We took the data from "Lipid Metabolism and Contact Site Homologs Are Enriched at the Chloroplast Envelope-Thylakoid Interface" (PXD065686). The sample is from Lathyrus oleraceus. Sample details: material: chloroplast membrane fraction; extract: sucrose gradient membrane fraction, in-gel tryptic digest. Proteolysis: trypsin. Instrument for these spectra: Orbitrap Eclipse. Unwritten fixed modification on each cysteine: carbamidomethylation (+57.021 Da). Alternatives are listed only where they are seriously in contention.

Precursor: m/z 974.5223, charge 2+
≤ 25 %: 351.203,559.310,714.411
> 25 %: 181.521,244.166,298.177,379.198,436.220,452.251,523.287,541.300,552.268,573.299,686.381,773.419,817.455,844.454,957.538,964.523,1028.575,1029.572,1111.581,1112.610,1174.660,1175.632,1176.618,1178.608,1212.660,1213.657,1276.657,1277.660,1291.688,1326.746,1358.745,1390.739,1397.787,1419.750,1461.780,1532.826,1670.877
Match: TTLTAALTM[Oxidation]ALASLGNSAPK
Confidence in the match: 90%
Could also be: none found
Explained intensity: 34% | Backbone bonds with an ion: 9 of 19 | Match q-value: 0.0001 | Neutral mass: 1947.030 Da
Assigned peaks:
244.17,y2
573.30,y6
686.38,y7
773.42,y8
844.45,y9
957.54,y10
1028.58,y11
1276.66,y13
559.31,b6
1175.63,b12
1212.66,y13-CH4SO
298.18,b3-H2O
541.30,b6-H2O
1029.57,y11 M+1
Another precursor seems to contribute: EAPVGFTPPELDPNTPSPIFGGSTGGLLR (3+), giving y9 817.46, y10 964.52, y12 1174.66, y14 1358.75